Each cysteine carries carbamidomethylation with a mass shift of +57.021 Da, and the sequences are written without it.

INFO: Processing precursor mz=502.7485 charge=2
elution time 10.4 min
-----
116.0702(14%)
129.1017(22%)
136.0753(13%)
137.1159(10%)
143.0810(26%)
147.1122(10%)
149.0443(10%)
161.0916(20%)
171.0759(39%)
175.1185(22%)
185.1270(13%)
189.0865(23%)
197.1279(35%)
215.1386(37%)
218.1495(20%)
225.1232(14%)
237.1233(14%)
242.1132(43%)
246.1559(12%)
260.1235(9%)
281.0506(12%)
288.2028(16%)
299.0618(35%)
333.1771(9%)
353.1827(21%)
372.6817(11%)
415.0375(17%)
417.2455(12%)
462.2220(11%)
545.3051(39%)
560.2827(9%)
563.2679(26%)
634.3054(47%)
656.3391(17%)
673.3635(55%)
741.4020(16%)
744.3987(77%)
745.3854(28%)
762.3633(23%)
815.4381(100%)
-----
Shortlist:
1) ELQATEDAK, probability 99%
Modifications: none; Precursor mass error: +0.2 ppm; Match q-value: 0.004; Order not fixed by the main ion series: E1-L2
Peak assignments: 634.3054 -> y6 | 215.1386 -> a2 | 563.2679 -> y5 | 762.3633 -> y7 | 129.1017 -> y1-H2O | 353.1827 -> b3-H2O | 218.1495 -> y2 | 225.1232 -> b2-H2O | 372.6817 -> y7-H2O²⁺ | 462.2220 -> y4 | 147.1122 -> y1 | 333.1771 -> y3

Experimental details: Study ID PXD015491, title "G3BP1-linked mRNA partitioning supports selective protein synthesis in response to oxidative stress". The sample material stems from Homo sapiens. Experimental condition: strain: PC-3; material: cells; extract: streptavidin pull-down of APEX-biotinylated proteins; silac mix: light empty-vector APEX control and heavy APEX-G3BP1. Protein digestion was performed with trypsin. Fragmentation by HCD; spectra measured on Orbitrap Fusion Lumos.